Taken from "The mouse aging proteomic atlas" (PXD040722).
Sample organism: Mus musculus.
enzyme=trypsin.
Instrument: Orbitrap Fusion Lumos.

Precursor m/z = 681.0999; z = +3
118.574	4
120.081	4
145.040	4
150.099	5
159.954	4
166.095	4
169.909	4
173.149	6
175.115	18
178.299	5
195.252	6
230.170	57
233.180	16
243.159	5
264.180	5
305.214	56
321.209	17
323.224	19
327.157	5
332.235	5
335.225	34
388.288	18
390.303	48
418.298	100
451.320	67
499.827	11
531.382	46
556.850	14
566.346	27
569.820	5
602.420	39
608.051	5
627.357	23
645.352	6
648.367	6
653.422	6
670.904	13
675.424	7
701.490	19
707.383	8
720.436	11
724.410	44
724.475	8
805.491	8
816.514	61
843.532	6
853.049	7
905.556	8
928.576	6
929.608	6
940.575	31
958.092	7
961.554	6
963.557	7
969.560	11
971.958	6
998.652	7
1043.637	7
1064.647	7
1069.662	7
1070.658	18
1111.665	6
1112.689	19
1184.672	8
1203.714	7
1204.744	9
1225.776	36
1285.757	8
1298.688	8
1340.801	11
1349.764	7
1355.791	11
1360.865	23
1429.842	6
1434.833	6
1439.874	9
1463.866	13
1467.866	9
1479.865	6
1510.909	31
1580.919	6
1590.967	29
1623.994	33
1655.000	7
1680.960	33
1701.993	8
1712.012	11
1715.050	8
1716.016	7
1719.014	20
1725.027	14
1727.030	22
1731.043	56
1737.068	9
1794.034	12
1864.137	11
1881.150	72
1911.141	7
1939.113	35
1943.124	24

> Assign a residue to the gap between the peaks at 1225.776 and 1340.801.
It works out to 115.025, which fits aspartate (D) (residue mass 115.027).

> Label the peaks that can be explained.
451.320: y1, 566.346: y2, 998.652: y3, 499.827: y3^2, 1112.689: y4, 556.850: y4^2, 1225.776: y5, 1340.801: y6, 670.904: y6^2, 1439.874: y7, 720.436: y7^2, 1510.909: y8, 1623.994: y9, 418.298: b1, 531.382: b2, 602.420: b3, 701.490: b4, 816.514: b5, 929.608: b6, 1043.637: b7, 1590.967: b9, 390.303: a1, 675.424: precursor-17^3, 305.214: whole tag

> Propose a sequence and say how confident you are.
(+304.21)-IIAVDINK(+304.21)DK(+304.21)
Estimated probability: 0.99

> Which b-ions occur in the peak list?
b1, b2, b3, b4, b5, b6, b7 and b9.